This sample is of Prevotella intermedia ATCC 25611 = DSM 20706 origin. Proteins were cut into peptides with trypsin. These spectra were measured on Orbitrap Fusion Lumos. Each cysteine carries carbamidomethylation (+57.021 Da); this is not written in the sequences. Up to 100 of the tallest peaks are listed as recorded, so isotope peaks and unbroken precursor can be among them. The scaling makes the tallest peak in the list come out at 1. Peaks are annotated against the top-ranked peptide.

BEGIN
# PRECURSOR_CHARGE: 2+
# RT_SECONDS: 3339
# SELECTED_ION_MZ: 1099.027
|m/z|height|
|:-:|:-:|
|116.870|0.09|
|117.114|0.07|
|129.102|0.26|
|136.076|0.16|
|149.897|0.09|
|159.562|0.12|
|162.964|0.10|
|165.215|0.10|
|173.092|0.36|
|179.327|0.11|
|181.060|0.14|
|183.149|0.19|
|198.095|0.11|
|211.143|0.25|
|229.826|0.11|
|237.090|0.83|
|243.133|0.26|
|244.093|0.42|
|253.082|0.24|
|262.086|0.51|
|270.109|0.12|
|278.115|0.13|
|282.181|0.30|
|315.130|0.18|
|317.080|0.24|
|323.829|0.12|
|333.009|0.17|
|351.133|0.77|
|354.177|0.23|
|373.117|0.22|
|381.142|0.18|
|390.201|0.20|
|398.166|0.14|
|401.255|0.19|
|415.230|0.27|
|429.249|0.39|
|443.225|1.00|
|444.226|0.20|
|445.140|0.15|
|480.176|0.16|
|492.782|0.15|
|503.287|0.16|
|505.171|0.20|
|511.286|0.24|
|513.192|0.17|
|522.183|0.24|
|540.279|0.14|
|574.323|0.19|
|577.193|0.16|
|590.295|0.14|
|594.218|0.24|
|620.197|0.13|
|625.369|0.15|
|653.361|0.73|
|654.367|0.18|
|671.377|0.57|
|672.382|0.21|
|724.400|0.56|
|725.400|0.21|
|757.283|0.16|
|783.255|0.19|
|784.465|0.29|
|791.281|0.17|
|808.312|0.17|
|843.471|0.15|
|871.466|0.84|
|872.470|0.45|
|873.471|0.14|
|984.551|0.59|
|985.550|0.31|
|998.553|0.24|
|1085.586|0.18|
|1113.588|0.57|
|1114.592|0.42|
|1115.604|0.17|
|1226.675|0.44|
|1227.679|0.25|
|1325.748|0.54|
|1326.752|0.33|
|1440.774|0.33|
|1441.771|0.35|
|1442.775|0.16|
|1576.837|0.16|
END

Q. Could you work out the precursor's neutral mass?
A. It comes to 2196.039 Da, via (m/z − 1.00728) × 2.

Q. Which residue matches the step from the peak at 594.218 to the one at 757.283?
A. The two peaks differ by 163.065; this matches tyrosine (Y), residue mass 163.063.

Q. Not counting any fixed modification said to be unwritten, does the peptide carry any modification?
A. Yes. On the peptide: oxidation on M19.

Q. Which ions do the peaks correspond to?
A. 136.076 immonium Y, 173.092 y2-CH4SO, 183.149 internal PI-CO, 211.143 internal PI, 237.090 y2, 243.133 internal IE, 244.093 internal NE, 262.086 internal NM[Oxidation], 278.115 internal YN, 282.181 internal API, 315.130 internal GDAA, 351.133 y3, 354.177 b4-H2O, 390.201 internal FIE, 415.230 a5, 429.249 internal PIAF, 443.225 b5, 444.226 b5 iso1, 480.176 y4, 492.782 b10^2, 503.287 internal FIEL, 505.171 internal NENM[Oxidation], 522.183 internal DYNE, 540.279 b6, 577.193 y5-NH3, 594.218 y5, 625.369 a7, 653.361 b7, 654.367 b7 iso1, 671.377 internal PIAFIE, 672.382 internal PIAFIE iso1, 724.400 b8, 725.400 b8 iso1, 757.283 y6, 808.312 y7-CH4SO, 843.471 a9, 871.466 b9, 872.470 b9 iso1, 873.471 b9 iso2, 984.551 b10, 985.550 b10 iso1, 1113.588 b11, 1114.592 b11 iso1, 1115.604 b11 iso2, 1226.675 b12, 1227.679 b12 iso1, 1325.748 b13, 1326.752 b13 iso1, 1440.774 b14, 1441.771 b14 iso1, 1442.775 b14 iso2

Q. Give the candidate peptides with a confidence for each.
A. KGDAAPIAFIELVDYNENM[Oxidation]A
Probability correct: 99%

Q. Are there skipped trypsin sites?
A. The peptide has 1, after K1.

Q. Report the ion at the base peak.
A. m/z 443.225 is identified as b5, representing the first 5 residues (KGDAA), charge 1+.

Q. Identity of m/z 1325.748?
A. m/z 1325.748 represents b13, namely the first 13 residues (KGDAAPIAFIELV), charge 1+.

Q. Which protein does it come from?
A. Large ribosomal subunit protein bL17 (rplQ, A0A2D3L617), residues 104 to 123.